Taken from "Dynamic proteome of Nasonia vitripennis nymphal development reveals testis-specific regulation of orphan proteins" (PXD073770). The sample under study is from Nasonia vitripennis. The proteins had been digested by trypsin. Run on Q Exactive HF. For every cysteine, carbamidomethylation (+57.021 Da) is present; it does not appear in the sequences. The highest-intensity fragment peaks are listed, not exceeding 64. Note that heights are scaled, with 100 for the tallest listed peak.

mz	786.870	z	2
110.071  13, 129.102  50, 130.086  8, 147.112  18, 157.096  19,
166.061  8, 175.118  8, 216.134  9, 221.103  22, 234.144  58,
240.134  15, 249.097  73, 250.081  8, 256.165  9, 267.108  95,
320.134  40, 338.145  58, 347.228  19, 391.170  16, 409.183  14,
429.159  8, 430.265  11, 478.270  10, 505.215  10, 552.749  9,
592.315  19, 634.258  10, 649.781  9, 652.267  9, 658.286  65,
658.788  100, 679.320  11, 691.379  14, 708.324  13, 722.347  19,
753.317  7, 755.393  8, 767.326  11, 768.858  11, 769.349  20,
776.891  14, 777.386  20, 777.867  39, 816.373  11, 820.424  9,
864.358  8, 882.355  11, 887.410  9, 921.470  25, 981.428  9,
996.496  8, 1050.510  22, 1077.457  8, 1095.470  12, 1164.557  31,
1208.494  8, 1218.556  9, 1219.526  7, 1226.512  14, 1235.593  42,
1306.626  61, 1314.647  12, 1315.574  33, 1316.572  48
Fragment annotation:
147.112 y1 +K
234.144 y2 +S
347.228 y3 +I
478.270 y4 +M
592.315 y5 +N
691.379 y6 +V
820.424 y7 +E
921.470 y8 +T
1050.510 y9 +E
1164.557 y10 +N
1235.593 y11 +A
1306.626 y12 +A
722.347 y13++ +H
267.108 b2 +EH
338.145 b3 +A
409.183 b4 +A
652.267 b6 +NE
753.317 b7 +T
882.355 b8 +E
981.428 b9 +V
1095.470 b10 +N
1226.512 b11 +M
129.102 y1-H2O
130.086 y1-NH3
216.134 y2-H2O
1218.556 y11-NH3
249.097 b2-H2O
320.134 b3-H2O
391.170 b4-H2O
505.215 b5-H2O
634.258 b6-H2O
1077.457 b10-H2O
1208.494 b11-H2O
777.867 precursor-H2O++
110.071 H immonium
Candidate: EHAANETEVNMISK
Confidence in the match: almost certain
Mods: none
Theoretical neutral mass: 1571.7250 Da
Share of listed intensity explained: 62%
Backbone bonds with an ion: 13 of 13
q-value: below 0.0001
Species: Nasonia vitripennis
Stretches of unproven order: none